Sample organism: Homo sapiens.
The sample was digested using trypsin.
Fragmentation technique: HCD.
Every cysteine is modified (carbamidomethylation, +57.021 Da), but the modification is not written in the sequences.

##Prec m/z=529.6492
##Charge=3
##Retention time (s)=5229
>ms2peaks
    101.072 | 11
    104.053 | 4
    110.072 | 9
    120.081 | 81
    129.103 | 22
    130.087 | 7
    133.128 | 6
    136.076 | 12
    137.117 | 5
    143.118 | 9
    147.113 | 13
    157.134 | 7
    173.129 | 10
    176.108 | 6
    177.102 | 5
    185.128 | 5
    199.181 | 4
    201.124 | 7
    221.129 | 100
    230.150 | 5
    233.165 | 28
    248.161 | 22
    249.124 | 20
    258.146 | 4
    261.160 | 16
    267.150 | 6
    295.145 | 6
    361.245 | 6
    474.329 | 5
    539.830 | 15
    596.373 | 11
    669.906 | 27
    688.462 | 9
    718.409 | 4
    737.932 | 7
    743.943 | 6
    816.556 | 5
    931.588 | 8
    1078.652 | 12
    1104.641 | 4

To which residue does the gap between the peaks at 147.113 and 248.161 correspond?
The gap amounts to 101.048; the matching residue is threonine (T) at residue mass 101.048.

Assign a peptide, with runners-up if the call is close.
TFFLFDKTLLITK (confidence 99%)

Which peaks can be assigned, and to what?
221.13 is a2; 120.08 is F immonium; 233.17 is int. FL-CO; 669.91 is y11 2+; 129.10 is y1-H2O; 248.16 is y2; 249.12 is b2; 261.16 is int. FL; 539.83 is y9 2+; 147.11 is y1; 1078.65 is y9; 596.37 is y10 2+; 688.46 is y6; 931.59 is y8; 130.09 is y1-NH3; 267.15 is int. FF-CO; 361.25 is y3; 295.15 is int. FF; 474.33 is y4; 230.15 is y2-H2O; 816.56 is y7

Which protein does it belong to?
Pleckstrin homology domain-containing family G member 3 (PLEKHG3, A1L390), residues 319 to 331.

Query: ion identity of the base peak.
It is a2 at m/z 221.129: the first 2 residues (TF), charge 1+, minus CO.